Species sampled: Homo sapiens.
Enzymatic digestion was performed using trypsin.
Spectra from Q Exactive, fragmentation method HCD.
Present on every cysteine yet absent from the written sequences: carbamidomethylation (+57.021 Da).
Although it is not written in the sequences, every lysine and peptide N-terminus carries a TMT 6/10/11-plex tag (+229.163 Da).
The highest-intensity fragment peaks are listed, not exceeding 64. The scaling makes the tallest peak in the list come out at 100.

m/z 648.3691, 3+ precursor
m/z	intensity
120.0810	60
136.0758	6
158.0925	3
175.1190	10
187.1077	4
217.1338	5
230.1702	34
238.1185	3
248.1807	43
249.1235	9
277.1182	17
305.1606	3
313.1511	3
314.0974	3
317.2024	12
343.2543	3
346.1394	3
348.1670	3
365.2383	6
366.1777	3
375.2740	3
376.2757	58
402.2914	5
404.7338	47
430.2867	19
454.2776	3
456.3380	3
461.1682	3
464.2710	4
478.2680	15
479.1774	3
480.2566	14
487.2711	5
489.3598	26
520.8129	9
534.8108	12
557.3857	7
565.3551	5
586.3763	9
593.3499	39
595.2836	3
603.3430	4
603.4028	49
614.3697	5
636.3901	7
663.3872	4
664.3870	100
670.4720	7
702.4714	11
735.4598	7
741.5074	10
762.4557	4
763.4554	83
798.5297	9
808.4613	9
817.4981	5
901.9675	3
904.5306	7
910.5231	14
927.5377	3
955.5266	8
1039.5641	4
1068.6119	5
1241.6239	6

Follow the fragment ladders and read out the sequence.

The precursor m/z of 648.3691 at charge 3+ translates to a neutral mass of 1942.085 Da.

y-ion series, C-terminus onward, starting at 19.018 (water plus a proton):
y1 376.2757: +357.2579 = K(+229.16)
y2 489.3598: +113.0841 = L/I
y3 603.4028: +114.0430 = N
y4 702.4714: +99.0686 = V
y5 817.4981: +115.0267 = D
y6 904.5306: +87.0325 = S
From the last y ion to the intact peptide (MH+): 1038.56 = an unread stretch

b series, read from the N-terminus, starting from a proton (1.007):
b1 317.2024: +316.1951 = S with the terminal +229.16
b2 430.2867: +113.0843 = L/I
b3 593.3499: +163.0632 = Y
b4 664.3870: +71.0371 = A
b5 763.4554: +99.0684 = V
b6 910.5231: +147.0677 = F
b7 1039.5641: +129.0410 = E
b9 1241.6239: +202.0598 = a gap that fits A + M, or D + S (order open)

Sequence matched: SIYAVFESDVNLK (theoretical mass 1942.082 Da). The mass differences alone cannot distinguish L from I.

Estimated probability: 99%
Identified fragments: 120.0810 is Imm-F, 136.0758 is Imm-Y, 230.1702 is tag ion, 249.1235 is int(FE-CO), 277.1182 is int(FE), 317.2024 is b1, 376.2757 is y1, 402.2914 is a2, 430.2867 is b2, 479.1774 is int(FESD), 489.3598 is y2, 565.3551 is a3, 586.3763 is y3-NH3, 593.3499 is b3, 603.4028 is y3, 636.3901 is a4, 664.3870 is b4, 702.4714 is y4, 735.4598 is a5, 763.4554 is b5, 817.4981 is y5, 904.5306 is y6, 910.5231 is b6, 1039.5641 is b7, 1241.6239 is b9